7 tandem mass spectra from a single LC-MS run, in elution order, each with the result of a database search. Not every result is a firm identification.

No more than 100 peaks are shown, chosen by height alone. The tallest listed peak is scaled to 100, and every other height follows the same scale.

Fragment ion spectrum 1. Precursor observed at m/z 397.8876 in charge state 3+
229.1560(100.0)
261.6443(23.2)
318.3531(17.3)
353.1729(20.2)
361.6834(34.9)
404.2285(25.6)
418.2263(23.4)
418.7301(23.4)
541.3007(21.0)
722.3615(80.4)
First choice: KGQHAAEIQPL, probability 85%
Identified fragments:
229.1560: y2
261.6443: b5(2+)
353.1729: b7-17(2+)
361.6834: b7(2+)
418.2263: b8(2+)
418.7301: b8(2+)+i
722.3615: b7

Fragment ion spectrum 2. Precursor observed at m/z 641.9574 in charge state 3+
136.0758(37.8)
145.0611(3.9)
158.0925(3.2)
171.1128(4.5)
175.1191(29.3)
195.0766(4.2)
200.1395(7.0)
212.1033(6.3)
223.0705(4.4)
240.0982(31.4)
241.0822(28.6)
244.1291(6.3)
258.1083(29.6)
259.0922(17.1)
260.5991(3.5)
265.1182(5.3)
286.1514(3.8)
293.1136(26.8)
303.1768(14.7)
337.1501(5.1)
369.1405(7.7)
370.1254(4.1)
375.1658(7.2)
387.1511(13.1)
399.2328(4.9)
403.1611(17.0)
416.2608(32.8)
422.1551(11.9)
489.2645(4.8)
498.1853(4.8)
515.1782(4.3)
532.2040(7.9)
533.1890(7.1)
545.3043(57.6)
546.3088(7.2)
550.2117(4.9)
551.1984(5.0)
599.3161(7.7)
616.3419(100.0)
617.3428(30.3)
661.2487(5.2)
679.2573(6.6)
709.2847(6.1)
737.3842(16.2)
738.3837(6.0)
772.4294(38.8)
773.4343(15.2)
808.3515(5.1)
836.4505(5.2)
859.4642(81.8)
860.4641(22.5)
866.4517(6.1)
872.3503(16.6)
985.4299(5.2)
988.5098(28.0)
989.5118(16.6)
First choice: EQYEEEQESK(fo)AELQR, probability 90%
Identified fragments:
136.0758: Imm-Y
158.0925: y1-17
175.1191: y1
240.0982: b2-18
241.0822: b2-17
244.1291: internal SK(fo)
258.1083: b2
259.0922: internal EE
265.1182: internal YE-28
286.1514: y2-17
293.1136: internal YE
303.1768: y2
369.1405: internal EEQ-18
387.1511: internal EEQ
399.2328: y3-17
403.1611: b3-18
416.2608: y3
422.1551: internal YEE
532.2040: b4-18
533.1890: b4-17
545.3043: y4
546.3088: y4+i
550.2117: b4
551.1984: internal YEEE
599.3161: y5-17
616.3419: y5
617.3428: y5+i
661.2487: b5-18
679.2573: b5
772.4294: y6
773.4343: y6+i
859.4642: y7
860.4641: y7+i
988.5098: y8
989.5118: y8+i

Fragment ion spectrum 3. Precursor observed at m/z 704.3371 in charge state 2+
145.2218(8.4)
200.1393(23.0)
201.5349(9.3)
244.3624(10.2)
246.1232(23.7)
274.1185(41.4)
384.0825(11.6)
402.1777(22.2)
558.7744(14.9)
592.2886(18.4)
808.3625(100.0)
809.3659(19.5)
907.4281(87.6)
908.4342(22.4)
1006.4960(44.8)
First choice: SWQVVSEK(fo)C(cam)TR, probability 85%
Identified fragments:
246.1232: a2
274.1185: b2
402.1777: b3
558.7744: y9-18(2+)
592.2886: y4
808.3625: y6
809.3659: y6+i
907.4281: y7
908.4342: y7+i
1006.4960: y8

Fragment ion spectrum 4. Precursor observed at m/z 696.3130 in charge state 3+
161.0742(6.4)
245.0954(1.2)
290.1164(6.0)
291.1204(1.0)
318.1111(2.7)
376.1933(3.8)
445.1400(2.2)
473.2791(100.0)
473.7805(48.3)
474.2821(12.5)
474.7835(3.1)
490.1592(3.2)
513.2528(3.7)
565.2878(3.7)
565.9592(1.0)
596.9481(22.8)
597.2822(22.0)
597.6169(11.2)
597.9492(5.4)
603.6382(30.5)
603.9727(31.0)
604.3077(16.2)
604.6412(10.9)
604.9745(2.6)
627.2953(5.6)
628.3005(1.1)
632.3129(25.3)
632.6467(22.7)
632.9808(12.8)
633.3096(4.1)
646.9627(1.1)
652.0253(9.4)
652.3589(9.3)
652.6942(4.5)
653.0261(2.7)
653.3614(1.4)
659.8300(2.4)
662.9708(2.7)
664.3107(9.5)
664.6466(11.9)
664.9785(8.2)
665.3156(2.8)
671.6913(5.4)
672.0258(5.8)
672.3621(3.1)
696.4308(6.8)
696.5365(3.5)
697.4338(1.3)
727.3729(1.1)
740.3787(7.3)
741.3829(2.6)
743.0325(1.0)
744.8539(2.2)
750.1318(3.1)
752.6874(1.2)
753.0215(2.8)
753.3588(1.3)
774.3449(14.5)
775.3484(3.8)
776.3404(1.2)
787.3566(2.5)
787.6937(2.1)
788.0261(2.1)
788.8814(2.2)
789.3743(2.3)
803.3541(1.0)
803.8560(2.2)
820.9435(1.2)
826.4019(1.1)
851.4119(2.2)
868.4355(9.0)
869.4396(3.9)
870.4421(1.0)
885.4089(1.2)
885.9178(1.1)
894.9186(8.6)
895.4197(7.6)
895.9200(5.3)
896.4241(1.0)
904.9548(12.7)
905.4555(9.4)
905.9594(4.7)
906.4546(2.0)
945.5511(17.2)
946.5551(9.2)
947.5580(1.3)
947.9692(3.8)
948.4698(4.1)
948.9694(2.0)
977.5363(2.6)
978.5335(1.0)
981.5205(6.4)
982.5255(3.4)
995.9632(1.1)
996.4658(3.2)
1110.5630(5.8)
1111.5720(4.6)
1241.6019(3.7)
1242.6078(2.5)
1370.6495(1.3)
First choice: (cam)-MEGDLNEMEIQLNHSNR, probability 65% / ME(cam)GDLNEMEIQLNHSNR, probability 5%
Positional isomers that this scan does not fully resolve.
Identified fragments under the best match:
161.0742: a1
290.1164: a2
291.1204: a2+i
318.1111: b2
376.1933: y3
490.1592: b4
513.2528: y4
627.2953: y5
628.3005: y5+i
740.3787: y6
741.3829: y6+i
851.4119: y7-17
868.4355: y7
869.4396: y7+i
870.4421: y7+2i
885.4089: y15(2+)
885.9178: y15(2+)+i
981.5205: y8
982.5255: y8+i
1110.5630: y9
1111.5720: y9+i
1241.6019: y10
1242.6078: y10+i
1370.6495: y11

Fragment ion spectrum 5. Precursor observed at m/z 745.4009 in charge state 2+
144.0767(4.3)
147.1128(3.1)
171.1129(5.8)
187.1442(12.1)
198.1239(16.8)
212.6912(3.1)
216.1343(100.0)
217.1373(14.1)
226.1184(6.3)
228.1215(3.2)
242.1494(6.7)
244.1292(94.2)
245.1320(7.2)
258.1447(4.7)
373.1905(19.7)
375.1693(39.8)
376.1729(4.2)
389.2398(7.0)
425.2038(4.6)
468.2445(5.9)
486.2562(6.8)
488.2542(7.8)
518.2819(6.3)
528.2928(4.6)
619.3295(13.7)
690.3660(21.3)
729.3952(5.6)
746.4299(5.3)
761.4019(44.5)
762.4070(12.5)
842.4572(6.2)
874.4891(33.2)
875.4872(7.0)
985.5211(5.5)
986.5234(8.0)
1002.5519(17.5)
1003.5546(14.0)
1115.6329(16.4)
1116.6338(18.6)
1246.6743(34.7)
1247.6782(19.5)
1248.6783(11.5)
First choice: (cam)-SVMLQIAATELEK, probability 70%
Identified fragments:
147.1128: y1
216.1343: a2
217.1373: internal ML-28
226.1184: b2-18
242.1494: internal LQ
244.1292: b2
245.1320: internal ML
258.1447: y2-18
373.1905: internal MLQ
375.1693: b3
376.1729: b3+i
389.2398: y3
488.2542: b4
518.2819: y4
619.3295: y5
690.3660: y6
729.3952: b6
761.4019: y7
762.4070: y7+i
874.4891: y8
875.4872: y8+i
985.5211: y9-17
1002.5519: y9
1003.5546: y9+i
1115.6329: y10
1116.6338: y10+i
1246.6743: y11
1247.6782: y11+i
1248.6783: y11+2i

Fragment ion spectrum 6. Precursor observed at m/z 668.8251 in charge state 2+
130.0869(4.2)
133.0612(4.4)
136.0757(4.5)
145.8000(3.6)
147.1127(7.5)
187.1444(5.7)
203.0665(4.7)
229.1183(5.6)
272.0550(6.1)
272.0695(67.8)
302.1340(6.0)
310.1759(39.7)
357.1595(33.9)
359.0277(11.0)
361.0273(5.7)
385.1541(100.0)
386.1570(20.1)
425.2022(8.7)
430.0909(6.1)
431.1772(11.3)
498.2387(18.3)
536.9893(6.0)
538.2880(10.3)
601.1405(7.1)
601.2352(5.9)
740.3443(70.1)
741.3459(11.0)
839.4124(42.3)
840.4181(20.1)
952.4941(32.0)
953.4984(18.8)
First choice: C(cam)Q(-nh3)ILVSDIDYK, probability 75%
Identified fragments:
130.0869: y1-17
136.0757: Imm-Y
147.1127: y1
203.0665: internal SD
229.1183: internal DI
272.0695: b2
302.1340: internal VSD
310.1759: y2
357.1595: a3
385.1541: b3
386.1570: b3+i
425.2022: y3
431.1772: internal SDID
498.2387: b4
538.2880: y4
740.3443: y6
741.3459: y6+i
839.4124: y7
840.4181: y7+i
952.4941: y8
953.4984: y8+i

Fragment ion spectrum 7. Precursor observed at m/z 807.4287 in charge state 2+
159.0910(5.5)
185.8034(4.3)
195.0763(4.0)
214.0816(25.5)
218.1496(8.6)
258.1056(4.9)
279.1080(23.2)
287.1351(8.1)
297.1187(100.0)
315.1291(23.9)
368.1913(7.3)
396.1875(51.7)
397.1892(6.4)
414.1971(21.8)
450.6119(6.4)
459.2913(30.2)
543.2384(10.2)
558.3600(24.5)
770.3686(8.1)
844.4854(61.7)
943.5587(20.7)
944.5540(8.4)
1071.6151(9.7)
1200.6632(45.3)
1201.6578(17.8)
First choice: (fo)-GQTVEQVTNAVGALAK, probability 90%
Identified fragments:
214.0816: b2
218.1496: y2
258.1056: internal EQ
287.1351: a3
297.1187: b3-18
315.1291: b3
396.1875: b4-18
397.1892: b4-18+i
414.1971: b4
459.2913: y5
543.2384: b5
558.3600: y6
770.3686: b7
844.4854: y9
943.5587: y10
944.5540: y10+i
1071.6151: y11
1200.6632: y12
1201.6578: y12+i

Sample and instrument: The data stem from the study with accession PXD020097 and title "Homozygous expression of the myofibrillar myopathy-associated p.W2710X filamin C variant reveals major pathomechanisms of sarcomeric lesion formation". organism=Mus musculus. The study examines homozygous knock-in mice carrying the myofibrillar myopathy-associated filamin C p.W2711X truncation to uncover mechanisms of sarcomeric lesion formation. Type I and type II fibers were laser-microdissected from soleus muscle of homozygous and wild-type mice and compared by label-free spectral-counting proteomics. Recorded for this sample: material: soleus muscle fiber sarcoplasm, laser-microdissected; extract: tryptic digest. Protease for the digest: trypsin. Instrument for these spectra: Q Exactive.